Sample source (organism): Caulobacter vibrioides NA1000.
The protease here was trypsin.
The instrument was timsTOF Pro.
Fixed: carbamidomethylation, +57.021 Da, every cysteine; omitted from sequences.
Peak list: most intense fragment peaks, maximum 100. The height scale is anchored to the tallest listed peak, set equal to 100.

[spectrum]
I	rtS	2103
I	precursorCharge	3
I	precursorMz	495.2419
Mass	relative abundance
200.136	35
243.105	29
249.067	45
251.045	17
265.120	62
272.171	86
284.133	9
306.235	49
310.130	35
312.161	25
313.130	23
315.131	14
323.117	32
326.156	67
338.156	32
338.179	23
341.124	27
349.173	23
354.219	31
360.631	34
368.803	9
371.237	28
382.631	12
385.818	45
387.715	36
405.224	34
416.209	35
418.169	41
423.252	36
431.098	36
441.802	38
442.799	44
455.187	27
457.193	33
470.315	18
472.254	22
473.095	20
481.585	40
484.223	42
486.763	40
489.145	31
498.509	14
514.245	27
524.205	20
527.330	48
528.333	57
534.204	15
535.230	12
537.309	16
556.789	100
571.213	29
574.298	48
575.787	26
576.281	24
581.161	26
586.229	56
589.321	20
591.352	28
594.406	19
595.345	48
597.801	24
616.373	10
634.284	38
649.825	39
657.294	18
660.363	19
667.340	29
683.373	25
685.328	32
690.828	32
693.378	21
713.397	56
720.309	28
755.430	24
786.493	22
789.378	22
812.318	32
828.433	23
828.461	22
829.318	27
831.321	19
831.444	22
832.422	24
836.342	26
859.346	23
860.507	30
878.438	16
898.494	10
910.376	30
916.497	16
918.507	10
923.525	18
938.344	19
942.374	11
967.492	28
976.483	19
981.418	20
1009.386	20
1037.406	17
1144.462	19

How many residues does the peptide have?
It has 13 residues.

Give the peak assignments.
556.789 = y9++ | 272.171 = y2+ | 713.397 = y6+ | 527.330 = y5+ | 649.825 = y11++ | 685.328 = y12++ | 354.219 = y3-NH3+ | 371.237 = y3+ | 828.433 = y7+ | 470.315 = y4+

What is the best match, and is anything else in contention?
#1 NADAFHDWGVVPR, probability 0.99

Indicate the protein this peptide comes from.
Lactate 2-monooxygenase (CCNA_01462, A0A0H3C9F1), residues 59 to 71.